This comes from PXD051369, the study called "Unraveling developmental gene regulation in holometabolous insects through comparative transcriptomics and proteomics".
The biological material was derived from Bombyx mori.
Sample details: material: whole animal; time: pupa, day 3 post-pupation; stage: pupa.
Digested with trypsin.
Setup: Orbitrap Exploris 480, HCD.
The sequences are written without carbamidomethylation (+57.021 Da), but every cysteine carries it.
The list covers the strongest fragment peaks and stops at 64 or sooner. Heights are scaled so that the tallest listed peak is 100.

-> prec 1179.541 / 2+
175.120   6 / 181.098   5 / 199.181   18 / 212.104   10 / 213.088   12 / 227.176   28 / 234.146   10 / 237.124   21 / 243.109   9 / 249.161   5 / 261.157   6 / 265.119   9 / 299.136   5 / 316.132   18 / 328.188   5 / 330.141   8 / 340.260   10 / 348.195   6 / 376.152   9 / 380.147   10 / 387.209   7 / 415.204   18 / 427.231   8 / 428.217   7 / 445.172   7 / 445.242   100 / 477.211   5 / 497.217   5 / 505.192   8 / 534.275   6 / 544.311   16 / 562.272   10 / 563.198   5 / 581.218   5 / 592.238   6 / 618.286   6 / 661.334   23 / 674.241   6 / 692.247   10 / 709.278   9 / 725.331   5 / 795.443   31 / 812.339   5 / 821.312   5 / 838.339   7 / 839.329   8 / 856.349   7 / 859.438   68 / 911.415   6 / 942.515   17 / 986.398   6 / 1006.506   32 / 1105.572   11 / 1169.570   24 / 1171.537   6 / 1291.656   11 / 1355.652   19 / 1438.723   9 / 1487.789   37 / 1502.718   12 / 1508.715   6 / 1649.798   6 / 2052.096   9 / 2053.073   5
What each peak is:
y2 +SK 234.146
y4 +PN 445.242
y5 +V 544.311
y8 +PAM[Oxidation] 859.438
y9 +F 1006.506
y10 +Y 1169.570
y11 +W 1355.652
y12 +F 1502.718
y13 +F 1649.798
b2 +TY 265.119
b3 +D 380.147
b5 +SN 581.218
b6 +Q 709.278
b7 +F 856.349
y4-H2O 427.231
y4-NH3 428.217
y8-CH4SO 795.443
y10-CH4SO 1105.572
y11-CH4SO 1291.656
y12-CH4SO 1438.723
b7-H2O 838.339
b7-NH3 839.329
b8-NH3 986.398
a2 237.124
internal PN 212.104
internal NQ 243.109
internal PNS 299.136
internal PAM[Oxidation] 316.132
internal SNQ 330.141
internal PAM[Oxidation]V 415.204
internal DSNQ 445.172
internal SNQF 477.211
internal FWY 497.217
Interpretation: TYDSNQFFWYFPAM[Oxidation]VPNSK (90%)
Mods: oxidation on M14 | Calculated monoisotopic mass: 2357.0463 Da | From protein: Carboxypeptidase (101740973, A0A8R1WLE0) | Location: 78-96 | Organism: Bombyx mori | Precursor neutral mass: 2357.067 Da | Residues whose order the peaks leave open: T1-Y2, S4-N5, P12-M14, P16-N17, S18-K19